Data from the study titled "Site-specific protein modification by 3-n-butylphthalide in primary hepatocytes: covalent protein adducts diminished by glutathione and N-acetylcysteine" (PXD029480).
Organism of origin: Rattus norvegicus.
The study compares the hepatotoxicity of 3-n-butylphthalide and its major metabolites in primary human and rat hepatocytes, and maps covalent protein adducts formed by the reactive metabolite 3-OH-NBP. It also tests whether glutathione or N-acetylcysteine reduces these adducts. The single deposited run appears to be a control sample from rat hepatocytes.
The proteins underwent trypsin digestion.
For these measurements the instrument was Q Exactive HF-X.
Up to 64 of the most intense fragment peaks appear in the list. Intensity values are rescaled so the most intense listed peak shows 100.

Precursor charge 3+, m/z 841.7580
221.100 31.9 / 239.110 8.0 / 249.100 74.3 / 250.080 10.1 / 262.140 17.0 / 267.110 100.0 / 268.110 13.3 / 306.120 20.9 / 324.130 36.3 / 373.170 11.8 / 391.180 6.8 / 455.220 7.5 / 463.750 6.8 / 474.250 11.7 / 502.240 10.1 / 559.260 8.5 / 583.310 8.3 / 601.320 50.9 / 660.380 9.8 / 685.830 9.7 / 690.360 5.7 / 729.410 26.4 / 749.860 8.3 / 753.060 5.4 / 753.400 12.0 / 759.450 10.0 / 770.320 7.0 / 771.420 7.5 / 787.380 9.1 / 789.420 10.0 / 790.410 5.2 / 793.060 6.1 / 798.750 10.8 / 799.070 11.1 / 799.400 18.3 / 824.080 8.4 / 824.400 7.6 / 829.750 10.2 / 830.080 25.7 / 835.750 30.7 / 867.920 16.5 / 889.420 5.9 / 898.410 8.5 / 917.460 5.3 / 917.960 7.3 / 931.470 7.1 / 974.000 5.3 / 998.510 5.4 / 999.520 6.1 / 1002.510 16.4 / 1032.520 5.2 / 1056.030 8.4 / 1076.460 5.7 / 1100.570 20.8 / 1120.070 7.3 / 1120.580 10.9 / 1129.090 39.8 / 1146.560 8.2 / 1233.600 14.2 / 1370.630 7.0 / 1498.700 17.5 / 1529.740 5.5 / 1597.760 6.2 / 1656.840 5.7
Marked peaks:
262.140	y2 +DK
391.180	y3 +E
601.320	y5 +PL
729.410	y6 +K
931.470	y8 +SD
1032.520	y9 +T
1146.560	y10 +N
1233.600	y11 +S
1370.630	y12 +H
685.830	y12++
1498.700	y14 +GA
749.860	y14++
1597.760	y15 +V
799.400	y15++
867.920	y16++ +H
917.460	y17++ +V
974.000	y18++ +L
1002.510	y19++ +G
1100.570	y21++ +PV
1129.090	y22++ +G
753.060	y22+++
267.110	b2 +EH
324.130	b3 +G
690.360	b7
789.420	b8 +V
463.750	b9++ +H
373.170	y3-H2O
583.310	y5-H2O
1120.070	y22-H2O++
1120.580	y22-NH3++
249.100	b2-H2O
306.120	b3-H2O
502.240	b5-H2O
559.260	b6-H2O
771.420	b8-H2O
889.420	b18-NH3++
239.110	a2
835.750	precursor-H2O+++
753.400	y22+++ M+1
917.960	y17++ M+1
Hits:
* EHGPVGLVHVGAHSNTSDKPLEDK (0.99)
Modified residues: none | Monoisotopic mass: 2522.2514 Da | Precursor error: +0.3 ppm | Backbone bonds with an ion: 17 of 23 | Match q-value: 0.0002 | Source protein: Guanidino acid hydrolase, mitochondrial (Agmat, Q0D2L3) | Protein's organism: Rattus norvegicus | Residues the ladder does not order: E1-H2, P4-V5, G11-A12, S17-D18, P20-L21, D23-K24